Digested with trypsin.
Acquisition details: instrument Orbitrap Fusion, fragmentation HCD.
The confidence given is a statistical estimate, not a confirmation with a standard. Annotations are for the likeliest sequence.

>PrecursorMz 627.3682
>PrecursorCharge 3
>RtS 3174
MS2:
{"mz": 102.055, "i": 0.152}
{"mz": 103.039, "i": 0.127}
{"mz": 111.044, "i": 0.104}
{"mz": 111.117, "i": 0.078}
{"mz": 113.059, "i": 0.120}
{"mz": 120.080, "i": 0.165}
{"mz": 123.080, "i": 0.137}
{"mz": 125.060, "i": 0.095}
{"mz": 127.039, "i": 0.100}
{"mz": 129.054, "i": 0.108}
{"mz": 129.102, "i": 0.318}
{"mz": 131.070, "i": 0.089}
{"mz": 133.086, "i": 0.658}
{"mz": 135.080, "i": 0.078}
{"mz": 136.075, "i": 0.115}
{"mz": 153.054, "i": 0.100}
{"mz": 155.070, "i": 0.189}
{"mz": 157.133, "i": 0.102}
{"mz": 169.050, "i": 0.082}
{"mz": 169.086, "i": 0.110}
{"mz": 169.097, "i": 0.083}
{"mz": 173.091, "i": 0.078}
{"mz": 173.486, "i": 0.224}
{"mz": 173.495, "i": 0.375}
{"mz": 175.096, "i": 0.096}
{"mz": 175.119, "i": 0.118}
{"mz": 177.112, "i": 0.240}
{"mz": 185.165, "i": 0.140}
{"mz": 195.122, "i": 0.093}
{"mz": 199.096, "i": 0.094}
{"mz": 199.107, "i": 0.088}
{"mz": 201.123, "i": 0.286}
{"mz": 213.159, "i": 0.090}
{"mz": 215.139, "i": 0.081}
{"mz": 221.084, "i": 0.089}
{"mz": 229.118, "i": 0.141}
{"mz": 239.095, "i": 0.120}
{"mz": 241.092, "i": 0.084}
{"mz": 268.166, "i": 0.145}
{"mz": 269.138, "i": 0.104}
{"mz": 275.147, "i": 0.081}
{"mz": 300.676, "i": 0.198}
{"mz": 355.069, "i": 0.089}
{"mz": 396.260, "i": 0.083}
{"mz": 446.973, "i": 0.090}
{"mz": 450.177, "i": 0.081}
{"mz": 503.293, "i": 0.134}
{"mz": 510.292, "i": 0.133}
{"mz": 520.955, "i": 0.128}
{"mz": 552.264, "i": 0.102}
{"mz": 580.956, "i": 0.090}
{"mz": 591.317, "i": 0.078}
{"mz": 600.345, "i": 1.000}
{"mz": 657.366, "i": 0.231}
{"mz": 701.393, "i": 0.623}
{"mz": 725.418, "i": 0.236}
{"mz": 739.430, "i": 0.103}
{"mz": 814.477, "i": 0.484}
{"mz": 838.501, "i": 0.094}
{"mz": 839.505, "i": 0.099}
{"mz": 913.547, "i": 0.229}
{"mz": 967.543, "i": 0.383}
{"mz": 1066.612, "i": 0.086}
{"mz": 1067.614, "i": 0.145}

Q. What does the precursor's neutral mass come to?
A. In daltons, 1879.083, from (m/z − 1.00728) × 3.

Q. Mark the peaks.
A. 175.119 y1; 503.293 y4; 600.345 y5; 300.676 y5 2+; 701.393 y6; 814.477 y7; 913.547 y8; 229.118 b2; 725.418 b7; 838.501 b8; 967.543 b9; 1066.612 b10; 201.123 a2; 268.166 int(PAV); 396.260 int(KPAV); 510.292 int(PAVLE); 102.055 imm E; 839.505 b8 isotope

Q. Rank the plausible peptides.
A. DLTKPAVLEVITPTQVR
Chance of being right: 0.99
Other possibilities: none